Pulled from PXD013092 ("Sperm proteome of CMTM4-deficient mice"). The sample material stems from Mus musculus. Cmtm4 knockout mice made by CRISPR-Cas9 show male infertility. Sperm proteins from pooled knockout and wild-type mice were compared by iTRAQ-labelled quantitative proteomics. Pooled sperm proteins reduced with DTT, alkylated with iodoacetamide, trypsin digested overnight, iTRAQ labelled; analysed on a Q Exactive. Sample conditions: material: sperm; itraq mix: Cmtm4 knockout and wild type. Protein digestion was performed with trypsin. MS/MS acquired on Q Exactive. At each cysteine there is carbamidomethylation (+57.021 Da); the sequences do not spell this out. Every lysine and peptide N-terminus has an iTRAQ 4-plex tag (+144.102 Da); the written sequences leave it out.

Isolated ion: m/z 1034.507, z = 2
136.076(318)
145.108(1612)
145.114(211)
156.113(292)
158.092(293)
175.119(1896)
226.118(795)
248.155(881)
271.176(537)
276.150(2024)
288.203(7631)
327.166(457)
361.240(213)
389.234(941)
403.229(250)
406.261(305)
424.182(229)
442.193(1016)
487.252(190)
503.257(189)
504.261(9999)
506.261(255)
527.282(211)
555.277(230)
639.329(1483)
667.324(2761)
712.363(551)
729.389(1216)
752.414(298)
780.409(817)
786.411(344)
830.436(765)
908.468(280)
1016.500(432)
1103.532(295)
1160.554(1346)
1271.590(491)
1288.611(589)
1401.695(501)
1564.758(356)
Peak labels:
504.261,b3
288.203,y2
667.324,b4
276.150,b1
175.119,y1
145.108,tag ion
639.329,a4
1160.554,y11
729.389,y6
442.193,int(PQTD)
389.234,b2
248.155,a1
780.409,b5
226.118,int(PQ)
830.436,y7
1288.611,y12
712.363,y6-NH3
271.176,y2-NH3
1401.695,y13
1271.590,y12-NH3
327.166,int(TPQ)
1016.500,y9
136.076,Imm-Y
752.414,a5
1103.532,y10
158.092,y1-NH3
908.468,b6
403.229,y3
555.277,int(PQTDI)
361.240,a2
487.252,y4-NH3
Assignment: MLDYLQGSGETPQTDIR
Reliability: almost certain, 99%
Monoisotopic mass: 2067.0065 Da
Matched intensity: 95%
Cleavages seen: 13 of 16
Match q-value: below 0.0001
Protein's organism: Mus musculus
Order not fixed by the main ion series: G9-E10, P12-T14